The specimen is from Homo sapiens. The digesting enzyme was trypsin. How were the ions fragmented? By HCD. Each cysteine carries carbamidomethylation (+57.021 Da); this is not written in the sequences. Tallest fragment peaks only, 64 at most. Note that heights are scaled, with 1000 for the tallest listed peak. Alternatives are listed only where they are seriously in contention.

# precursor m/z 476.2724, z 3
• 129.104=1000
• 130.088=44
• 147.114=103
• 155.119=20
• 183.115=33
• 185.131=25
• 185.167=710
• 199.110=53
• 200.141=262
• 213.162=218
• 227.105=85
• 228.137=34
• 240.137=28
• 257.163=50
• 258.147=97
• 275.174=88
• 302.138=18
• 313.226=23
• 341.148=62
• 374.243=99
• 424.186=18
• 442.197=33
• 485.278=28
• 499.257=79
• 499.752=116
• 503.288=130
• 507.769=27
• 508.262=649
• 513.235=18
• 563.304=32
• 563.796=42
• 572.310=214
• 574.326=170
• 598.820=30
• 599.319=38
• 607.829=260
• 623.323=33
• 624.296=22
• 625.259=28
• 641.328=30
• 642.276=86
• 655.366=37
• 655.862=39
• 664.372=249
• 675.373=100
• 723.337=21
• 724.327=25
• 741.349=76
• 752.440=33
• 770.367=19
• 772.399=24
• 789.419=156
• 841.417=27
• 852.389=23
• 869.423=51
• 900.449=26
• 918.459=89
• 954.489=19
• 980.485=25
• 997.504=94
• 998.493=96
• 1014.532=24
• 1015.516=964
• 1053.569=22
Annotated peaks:
ion	m/z
y1-H2O	129.10
y1-NH3	130.09
y1	147.11
int. LA	185.13
a2	185.17
int. PQ[+0.9840]-CO	199.11
int. AK	200.14
b2	213.16
int. PQ[+0.9840]	227.11
int. VQ	228.14
y2-H2O	257.16
y2-NH3	258.15
y2	275.17
int. TAE	302.14
int. LAK	313.23
int. PQ[+0.9840]N	341.15
y3	374.24
int. PQ[+0.9840]NT	442.20
y4-H2O	485.28
y9-H2O^2	499.26
y9-NH3^2	499.75
y4	503.29
y9^2	508.26
int. PQ[+0.9840]NTA	513.24
y10-H2O^2	563.30
y10-NH3^2	563.80
y10^2	572.31
y5	574.33
y11-H2O^2	598.82
y11-NH3^2	599.32
y11^2	607.83
int. PQ[+0.9840]NTAE	642.28
y12-H2O^2	655.37
y12-NH3^2	655.86
y12^2	664.37
y6	675.37
b7	752.44
y7-NH3	772.40
y7	789.42
y8-H2O	900.45
y8	918.46
y9-H2O	997.50
y9-NH3	998.49
y9	1015.52
b10	1053.57
Sequence: VLAKPQ[+0.9840]NTAEVQK (confidence 0.95)
PTMs: deamidation on Q6 | Chemical formula: C62H107N17O21 | Matched intensity: 93% | Backbone bonds with an ion: 12 of 12 | Species: Homo sapiens | Order not shown by the fragments: none